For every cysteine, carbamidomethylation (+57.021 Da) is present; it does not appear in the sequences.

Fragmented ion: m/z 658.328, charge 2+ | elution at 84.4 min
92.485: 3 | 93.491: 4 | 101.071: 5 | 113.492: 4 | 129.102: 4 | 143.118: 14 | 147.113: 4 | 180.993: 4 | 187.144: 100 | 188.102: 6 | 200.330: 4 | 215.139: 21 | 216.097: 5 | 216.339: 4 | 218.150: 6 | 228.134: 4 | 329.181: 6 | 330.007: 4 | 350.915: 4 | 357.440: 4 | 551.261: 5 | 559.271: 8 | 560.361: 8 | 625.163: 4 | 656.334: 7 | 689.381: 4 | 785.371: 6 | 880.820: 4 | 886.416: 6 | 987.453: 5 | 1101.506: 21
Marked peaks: 147.113 is y1, 218.150 is y2, 656.334 is y6, 785.371 is y7, 886.416 is y8, 1101.506 is y10, 551.261 is y10++, 215.139 is b2, 329.181 is b3, 129.102 is y1-H2O, 187.144 is a2, 188.102 is internal NT-CO, 216.097 is internal NT, 228.134 is internal IN
Putative peptide: TINTTEATHEAK
Chance of being right: 99%
Modifications: none
Monoisotopic mass: 1314.6416 Da
Matched intensity: 70%
Cleavages seen: 7 of 11
Measured neutral mass: 1314.641 Da
Order taken from the database: T1-I2, A7-E10

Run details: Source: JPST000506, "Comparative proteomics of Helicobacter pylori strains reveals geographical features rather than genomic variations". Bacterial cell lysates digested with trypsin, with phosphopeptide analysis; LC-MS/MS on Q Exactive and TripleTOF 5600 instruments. The sample: organism: Helicobacter pylori. Proteolysis was carried out with trypsin.